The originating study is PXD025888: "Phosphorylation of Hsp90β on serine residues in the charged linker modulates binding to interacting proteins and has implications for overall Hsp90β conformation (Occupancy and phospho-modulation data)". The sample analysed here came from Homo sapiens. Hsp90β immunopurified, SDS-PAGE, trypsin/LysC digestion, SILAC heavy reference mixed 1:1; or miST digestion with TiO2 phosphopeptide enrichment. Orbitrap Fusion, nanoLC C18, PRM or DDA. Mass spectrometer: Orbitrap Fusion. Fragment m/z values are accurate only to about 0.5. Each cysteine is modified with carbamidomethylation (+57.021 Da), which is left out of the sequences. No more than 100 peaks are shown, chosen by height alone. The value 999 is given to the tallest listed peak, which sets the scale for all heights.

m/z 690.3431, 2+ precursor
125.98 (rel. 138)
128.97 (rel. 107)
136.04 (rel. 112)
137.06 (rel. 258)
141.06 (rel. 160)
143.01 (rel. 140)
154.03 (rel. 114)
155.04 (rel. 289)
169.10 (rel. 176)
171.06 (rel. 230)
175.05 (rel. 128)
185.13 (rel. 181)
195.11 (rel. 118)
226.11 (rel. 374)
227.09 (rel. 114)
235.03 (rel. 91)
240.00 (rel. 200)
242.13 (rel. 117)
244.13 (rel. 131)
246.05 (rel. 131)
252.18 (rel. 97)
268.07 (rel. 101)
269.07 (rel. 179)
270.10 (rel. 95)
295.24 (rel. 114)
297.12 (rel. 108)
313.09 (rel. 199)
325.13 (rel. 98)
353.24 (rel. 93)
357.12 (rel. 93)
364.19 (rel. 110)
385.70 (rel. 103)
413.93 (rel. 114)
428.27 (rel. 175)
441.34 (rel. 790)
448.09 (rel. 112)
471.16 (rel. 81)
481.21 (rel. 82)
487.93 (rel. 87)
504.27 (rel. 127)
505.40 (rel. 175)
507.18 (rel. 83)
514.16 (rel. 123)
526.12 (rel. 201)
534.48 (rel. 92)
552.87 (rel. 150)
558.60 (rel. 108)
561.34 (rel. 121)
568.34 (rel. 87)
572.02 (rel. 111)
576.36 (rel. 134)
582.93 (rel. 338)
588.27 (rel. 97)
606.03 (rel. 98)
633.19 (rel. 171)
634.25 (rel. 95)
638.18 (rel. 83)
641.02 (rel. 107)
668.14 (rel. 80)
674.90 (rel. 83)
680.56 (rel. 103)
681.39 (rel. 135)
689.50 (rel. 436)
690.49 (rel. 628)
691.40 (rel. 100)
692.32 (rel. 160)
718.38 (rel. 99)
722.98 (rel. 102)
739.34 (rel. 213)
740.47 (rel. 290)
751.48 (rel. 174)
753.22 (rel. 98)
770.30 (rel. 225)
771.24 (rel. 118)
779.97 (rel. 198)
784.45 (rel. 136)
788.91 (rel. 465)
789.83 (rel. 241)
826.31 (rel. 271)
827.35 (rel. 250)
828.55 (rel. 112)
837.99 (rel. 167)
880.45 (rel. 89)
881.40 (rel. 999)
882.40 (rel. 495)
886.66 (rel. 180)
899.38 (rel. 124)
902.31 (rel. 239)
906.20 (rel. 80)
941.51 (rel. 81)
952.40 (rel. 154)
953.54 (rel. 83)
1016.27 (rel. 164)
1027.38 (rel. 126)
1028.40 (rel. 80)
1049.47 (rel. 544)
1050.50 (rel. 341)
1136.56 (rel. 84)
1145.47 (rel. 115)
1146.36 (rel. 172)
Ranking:
* AATSPAPGPSDATAR(+10.01) (0.99)
Modified residues: a heavy SILAC label on R15; Elemental formula: C50[13C]6H92N14[15N]4O22; Calculated mass: 1378.6716 Da; Precursor error: +0.0 ppm; Explained intensity: 29%; Backbone bonds with an ion: 7 of 14; Organism: Homo sapiens
Peak labels: [(881.40, "y9"), (441.34, "y9++"), (1049.47, "y11"), (882.40, "y9 iso1"), (226.11, "b3-H2O"), (1050.50, "y11 iso1"), (313.09, "b4-H2O"), (185.13, "y1"), (428.27, "y4 or b5"), (952.40, "y10 or b11"), (143.01, "b2"), (784.45, "y8"), (681.39, "prec-H2O++"), (244.13, "b3"), (357.12, "y3"), (1136.56, "y12"), (481.21, "b6-H2O"), (471.16, "a6")]